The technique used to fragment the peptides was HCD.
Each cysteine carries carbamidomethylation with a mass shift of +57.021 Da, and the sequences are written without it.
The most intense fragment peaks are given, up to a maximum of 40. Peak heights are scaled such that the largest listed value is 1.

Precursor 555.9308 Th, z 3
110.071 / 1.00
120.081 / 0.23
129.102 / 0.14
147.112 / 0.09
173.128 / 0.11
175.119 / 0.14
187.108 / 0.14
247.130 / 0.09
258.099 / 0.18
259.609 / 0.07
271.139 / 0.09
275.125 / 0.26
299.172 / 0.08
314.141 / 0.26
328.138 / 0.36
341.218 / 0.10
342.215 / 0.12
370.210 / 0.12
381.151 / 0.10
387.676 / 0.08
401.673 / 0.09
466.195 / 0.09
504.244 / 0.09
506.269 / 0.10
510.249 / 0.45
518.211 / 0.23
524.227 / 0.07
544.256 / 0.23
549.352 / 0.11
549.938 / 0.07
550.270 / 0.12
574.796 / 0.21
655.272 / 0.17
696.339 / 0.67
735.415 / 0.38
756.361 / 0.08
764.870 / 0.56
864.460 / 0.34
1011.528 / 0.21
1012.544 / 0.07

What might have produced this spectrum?
HHGGEHFEGEKVFR 0.99

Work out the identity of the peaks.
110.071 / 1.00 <immonium H>
120.081 / 0.23 <immonium F>
129.102 / 0.14 <unassigned>
147.112 / 0.09 <unassigned>
173.128 / 0.11 <unassigned>
175.119 / 0.14 <y1>
187.108 / 0.14 <unassigned>
247.130 / 0.09 <a2>
258.099 / 0.18 <unassigned>
259.609 / 0.07 <b5++>
271.139 / 0.09 <unassigned>
275.125 / 0.26 <b2>
299.172 / 0.08 <unassigned>
314.141 / 0.26 <unassigned>
328.138 / 0.36 <b6++>
341.218 / 0.10 <unassigned>
342.215 / 0.12 <unassigned>
370.210 / 0.12 <unassigned>
381.151 / 0.10 <int(HGGE)>
387.676 / 0.08 <unassigned>
401.673 / 0.09 <b7++>
466.195 / 0.09 <b8++>
504.244 / 0.09 <unassigned>
506.269 / 0.10 <y8++>
510.249 / 0.45 <y13+++>
518.211 / 0.23 <b5>
524.227 / 0.07 <unassigned>
544.256 / 0.23 <unassigned>
549.352 / 0.11 <y4>
549.938 / 0.07 <unassigned>
550.270 / 0.12 <unassigned>
574.796 / 0.21 <y9++>
655.272 / 0.17 <b6>
696.339 / 0.67 <y12++>
735.415 / 0.38 <y6>
756.361 / 0.08 <y13-NH3++>
764.870 / 0.56 <y13++>
864.460 / 0.34 <y7>
1011.528 / 0.21 <y8>
1012.544 / 0.07 <unassigned>